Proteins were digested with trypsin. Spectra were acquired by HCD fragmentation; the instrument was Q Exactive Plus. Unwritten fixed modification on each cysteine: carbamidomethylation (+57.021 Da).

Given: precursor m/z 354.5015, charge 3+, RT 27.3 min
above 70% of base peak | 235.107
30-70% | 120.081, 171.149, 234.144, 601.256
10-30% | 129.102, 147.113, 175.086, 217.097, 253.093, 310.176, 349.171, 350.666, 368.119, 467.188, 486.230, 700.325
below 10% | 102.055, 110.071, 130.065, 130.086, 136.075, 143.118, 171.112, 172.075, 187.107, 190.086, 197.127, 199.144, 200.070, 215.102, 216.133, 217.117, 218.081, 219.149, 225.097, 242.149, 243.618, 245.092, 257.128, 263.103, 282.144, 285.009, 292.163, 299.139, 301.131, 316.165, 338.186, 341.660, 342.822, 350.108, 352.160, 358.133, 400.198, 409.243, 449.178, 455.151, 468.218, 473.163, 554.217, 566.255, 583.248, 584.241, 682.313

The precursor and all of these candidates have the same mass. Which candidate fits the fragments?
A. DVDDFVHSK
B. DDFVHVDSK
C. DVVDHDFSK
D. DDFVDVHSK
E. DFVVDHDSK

E, which is DFVVDHDSK. Matches among the b and y ions: 3 for A, 4 for B, 4 for C, 2 for D and 11 for E.

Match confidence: very strong
Fragment assignments: 110.071 immonium H, 120.081 immonium F, 129.102 y1-H2O, 130.086 y1-NH3, 147.113 y1, 171.149 internal-VV-CO, 187.107 internal-VD-CO, 199.144 internal-VV, 215.102 internal-VD, 216.133 y2-H2O, 217.117 y2-NH3, 225.097 internal-DH-CO, 234.144 y2, 235.107 a2, 243.618 y4++, 245.092 b2-H2O, 253.093 internal-DH, 263.103 b2, 301.131 y5++, 341.660 y6-H2O++, 349.171 y3, 350.666 y6++, 352.160 internal-VDH, 368.119 internal-DHD, 400.198 y7++, 455.151 internal-DHDS, 467.188 internal-VDHD, 468.218 y4-H2O, 486.230 y4, 583.248 y5-H2O, 601.256 y5, 682.313 y6-H2O, 700.325 y6